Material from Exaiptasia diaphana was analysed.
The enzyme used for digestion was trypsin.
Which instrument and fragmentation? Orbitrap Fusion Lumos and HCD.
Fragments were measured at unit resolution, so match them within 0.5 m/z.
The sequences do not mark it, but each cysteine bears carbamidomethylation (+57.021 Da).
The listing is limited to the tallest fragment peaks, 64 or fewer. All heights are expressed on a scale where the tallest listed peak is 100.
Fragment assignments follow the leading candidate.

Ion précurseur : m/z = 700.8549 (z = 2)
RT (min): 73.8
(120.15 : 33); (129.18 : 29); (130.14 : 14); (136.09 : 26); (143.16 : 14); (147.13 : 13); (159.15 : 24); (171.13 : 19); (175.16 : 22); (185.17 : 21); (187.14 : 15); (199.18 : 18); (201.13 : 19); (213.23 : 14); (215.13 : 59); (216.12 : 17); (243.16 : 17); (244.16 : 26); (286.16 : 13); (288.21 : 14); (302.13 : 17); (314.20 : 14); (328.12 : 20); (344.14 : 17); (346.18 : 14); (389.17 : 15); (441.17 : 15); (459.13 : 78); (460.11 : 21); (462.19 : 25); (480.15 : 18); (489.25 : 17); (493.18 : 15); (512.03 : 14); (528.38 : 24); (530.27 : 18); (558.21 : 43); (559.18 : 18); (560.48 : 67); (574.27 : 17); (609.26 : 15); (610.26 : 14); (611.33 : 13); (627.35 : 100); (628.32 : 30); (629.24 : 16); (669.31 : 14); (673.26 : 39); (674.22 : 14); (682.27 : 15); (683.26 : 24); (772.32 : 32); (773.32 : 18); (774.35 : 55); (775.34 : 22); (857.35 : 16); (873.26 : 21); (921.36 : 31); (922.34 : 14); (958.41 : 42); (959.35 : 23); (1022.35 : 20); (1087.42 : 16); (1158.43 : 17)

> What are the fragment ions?
ion	m/z
y1+ +R	175.16
y2+ +L	288.21
y4+ +QN	530.27
y7+ +M[Oxidation]FP	921.36
y8+ +T	1022.35
y8++	512.03
y9++ +P	560.48
b5+	480.15
b5-H2O+	462.19
b6-H2O+ or y5-H2O+	609.26
y5+ or b6+	627.35
y6+ or b7+	774.35
imm. F	120.15
y7+ M+1	922.34

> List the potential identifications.
[Gln->pyro-Glu]-QGLPTM[Oxidation]FPQNLR (prob. 0.99)

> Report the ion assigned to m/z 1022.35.
The signal at m/z 1022.35 corresponds to y8+, namely the last 8 residues (TMFPQNLR), charge 1+.